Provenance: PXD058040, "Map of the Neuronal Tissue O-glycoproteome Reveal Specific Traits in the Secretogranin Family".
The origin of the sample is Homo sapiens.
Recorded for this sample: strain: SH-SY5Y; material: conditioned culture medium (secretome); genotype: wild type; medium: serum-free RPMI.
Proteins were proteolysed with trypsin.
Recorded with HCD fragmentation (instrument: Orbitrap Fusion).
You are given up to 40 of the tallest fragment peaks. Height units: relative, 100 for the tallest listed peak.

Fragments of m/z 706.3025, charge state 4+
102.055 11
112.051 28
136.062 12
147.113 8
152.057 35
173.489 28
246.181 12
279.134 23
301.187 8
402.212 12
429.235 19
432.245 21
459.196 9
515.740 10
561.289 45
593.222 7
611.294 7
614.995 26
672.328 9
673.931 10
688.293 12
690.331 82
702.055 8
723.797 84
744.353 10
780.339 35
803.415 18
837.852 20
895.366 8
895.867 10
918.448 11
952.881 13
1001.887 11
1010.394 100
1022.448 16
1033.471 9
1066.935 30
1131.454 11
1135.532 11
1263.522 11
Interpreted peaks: 147.113 -> y1+, 246.181 -> y2+, 432.245 -> y4+, 561.289 -> y5+, 690.331 -> y6+, 803.415 -> y7+, 402.212 -> y7++, 918.448 -> y8+, 1033.471 -> y9+, 1263.522 -> y11+, 459.196 -> b8++, 515.740 -> b9++, 723.797 -> b13++, 780.339 -> b14++, 837.852 -> b15++, 895.366 -> b16++, 952.881 -> b17++, 1010.394 -> b18++, 673.931 -> b18+++, 1066.935 -> b19++, 1131.454 -> b20++, 1001.887 -> b18-NH3++, 102.055 -> imm(E), 895.867 -> b16++ isotope
Assignment: KKEDDDGEIDDGEIDDDDLEEGEVK
Reliability: 0.99
Elemental formula: C113H176N28O56
Precursor mass error: +0.8 ppm
Matched intensity: 69%
Bonds covered: 13 of 24
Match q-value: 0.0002
Protein match: Zinc finger CCCH domain-containing protein 18 (ZC3H18, Q86VM9)
Position in protein: 187-211
Species: Homo sapiens
Precursor neutral mass: 2821.181 Da
Residues whose order the peaks leave open: K1-E8, D10-E13, G22-E23